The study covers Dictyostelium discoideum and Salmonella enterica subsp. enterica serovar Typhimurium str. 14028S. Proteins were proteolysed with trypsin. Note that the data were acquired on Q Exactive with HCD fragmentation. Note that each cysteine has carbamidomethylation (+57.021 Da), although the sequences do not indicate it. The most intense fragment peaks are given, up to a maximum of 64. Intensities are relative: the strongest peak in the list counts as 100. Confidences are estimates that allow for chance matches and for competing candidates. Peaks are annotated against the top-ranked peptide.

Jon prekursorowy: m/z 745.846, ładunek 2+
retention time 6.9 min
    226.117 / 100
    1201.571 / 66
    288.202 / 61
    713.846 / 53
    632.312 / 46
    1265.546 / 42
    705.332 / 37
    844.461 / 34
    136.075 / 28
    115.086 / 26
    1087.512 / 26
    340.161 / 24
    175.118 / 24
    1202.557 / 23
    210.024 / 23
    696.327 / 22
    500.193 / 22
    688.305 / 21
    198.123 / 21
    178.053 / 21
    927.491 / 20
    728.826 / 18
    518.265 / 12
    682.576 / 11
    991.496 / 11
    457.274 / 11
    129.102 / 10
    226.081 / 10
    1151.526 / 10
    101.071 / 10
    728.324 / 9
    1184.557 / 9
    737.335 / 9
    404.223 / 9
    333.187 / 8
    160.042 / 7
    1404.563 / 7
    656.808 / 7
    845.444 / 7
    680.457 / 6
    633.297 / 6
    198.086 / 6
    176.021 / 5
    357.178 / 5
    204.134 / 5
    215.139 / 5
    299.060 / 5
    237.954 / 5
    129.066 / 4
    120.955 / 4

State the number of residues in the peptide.
Residues: 13.

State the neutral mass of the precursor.
1489.677 Da, obtained as 2 × (m/z − 1.00728).

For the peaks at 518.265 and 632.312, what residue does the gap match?
gap=114.047; residue=asparagine (N); residue mass=114.043

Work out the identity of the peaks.
101.07: immonium Q, 175.12: y(1), 198.12: a(2), 226.12: b(2), 333.19: y(3), 340.16: b(3), 404.22: y(4), 500.19: b(4), 518.27: y(5), 632.31: y(6), 688.31: y(12)-H2O²⁺, 713.85: prec-CH4SO²⁺, 737.34: prec-NH3²⁺, 844.46: y(8), 991.50: y(9), 1151.53: y(10), 1201.57: y(11)-CH4SO

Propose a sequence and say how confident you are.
{"PQNCM(+15.99)VLNNAGTR": 0.99}

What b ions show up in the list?
b2, b3 and b4.